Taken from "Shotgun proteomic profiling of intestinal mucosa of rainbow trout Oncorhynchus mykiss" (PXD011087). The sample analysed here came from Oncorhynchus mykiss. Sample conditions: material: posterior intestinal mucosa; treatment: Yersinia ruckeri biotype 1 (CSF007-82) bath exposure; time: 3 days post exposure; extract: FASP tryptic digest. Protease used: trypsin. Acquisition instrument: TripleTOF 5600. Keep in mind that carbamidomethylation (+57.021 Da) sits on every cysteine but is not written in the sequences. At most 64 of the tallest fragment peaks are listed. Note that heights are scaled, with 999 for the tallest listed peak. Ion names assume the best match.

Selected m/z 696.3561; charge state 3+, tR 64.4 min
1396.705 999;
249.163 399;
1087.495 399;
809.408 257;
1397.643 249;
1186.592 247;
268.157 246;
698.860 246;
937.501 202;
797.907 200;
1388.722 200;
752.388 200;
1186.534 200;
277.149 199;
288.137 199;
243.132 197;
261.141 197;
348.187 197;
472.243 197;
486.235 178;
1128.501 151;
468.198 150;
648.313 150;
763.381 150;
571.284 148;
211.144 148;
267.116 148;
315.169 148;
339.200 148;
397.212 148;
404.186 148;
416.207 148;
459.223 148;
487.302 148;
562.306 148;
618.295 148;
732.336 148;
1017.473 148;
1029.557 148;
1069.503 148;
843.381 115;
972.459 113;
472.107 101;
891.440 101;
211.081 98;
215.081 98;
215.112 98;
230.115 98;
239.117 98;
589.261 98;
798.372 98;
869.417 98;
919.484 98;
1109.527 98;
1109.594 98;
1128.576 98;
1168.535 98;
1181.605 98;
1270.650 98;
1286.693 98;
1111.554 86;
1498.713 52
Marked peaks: y4 = 472.243; y8 = 972.459; y9 = 1087.495; y12 = 1396.705; y12^2+ = 698.860; y13^2+ = 763.381; b2 = 277.149; b3 = 348.187; y10-H2O = 1168.535; a2 = 249.163
ID: YLATLEPIVDEEELSHTK [high]
Mods: none | Chemical formula: C93H147N21O33 | Theoretical neutral mass: 2086.0470 Da | Precursor error: -0.3 ppm | Matched intensity: 29% | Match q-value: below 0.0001 | Neutral mass: 2086.046 Da